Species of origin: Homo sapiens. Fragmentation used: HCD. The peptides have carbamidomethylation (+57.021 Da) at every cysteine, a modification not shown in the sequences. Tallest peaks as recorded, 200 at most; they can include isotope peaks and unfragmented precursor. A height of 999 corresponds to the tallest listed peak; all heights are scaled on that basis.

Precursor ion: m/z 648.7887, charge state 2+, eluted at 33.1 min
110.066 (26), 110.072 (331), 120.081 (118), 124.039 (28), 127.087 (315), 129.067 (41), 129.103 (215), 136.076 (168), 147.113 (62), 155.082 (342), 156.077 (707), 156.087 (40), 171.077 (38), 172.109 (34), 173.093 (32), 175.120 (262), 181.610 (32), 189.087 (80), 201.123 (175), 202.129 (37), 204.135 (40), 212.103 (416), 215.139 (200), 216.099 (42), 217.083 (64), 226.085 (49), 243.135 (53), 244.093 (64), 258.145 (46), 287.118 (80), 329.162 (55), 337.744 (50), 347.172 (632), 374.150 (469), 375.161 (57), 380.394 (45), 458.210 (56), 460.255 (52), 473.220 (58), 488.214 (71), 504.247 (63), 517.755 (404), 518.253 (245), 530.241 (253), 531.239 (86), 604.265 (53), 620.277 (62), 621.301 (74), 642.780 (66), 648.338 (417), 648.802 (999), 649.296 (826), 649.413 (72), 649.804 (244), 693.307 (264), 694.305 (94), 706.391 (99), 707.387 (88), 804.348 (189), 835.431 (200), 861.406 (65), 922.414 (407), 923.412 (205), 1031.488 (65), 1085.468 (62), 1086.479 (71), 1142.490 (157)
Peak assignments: y1 156.077; y2 287.118; y3 374.150; y4 473.220; y5 530.241; y6 693.307; y8 922.414; y9 1085.468; y10 1142.490; y11++ 620.277; b2 155.082; b3 212.103; b4 375.161; b6 604.265; y7-NH3 804.348; b5-H2O 458.210; a2 127.087; a4 347.172; imm(H) 110.072; imm(Y) 136.076; b2 M+1 156.087; y6 M+1 694.305; y8 M+1 923.412; y9 M+1 1086.479
Putative IDs:
- GPGYTQYGVSMH [secure]
Intensity explained: 48%; Bond coverage: 10 of 11; Protein: DNA-directed RNA polymerase I subunit RPA2 (POLR1B, Q9H9Y6); Residues: 202-213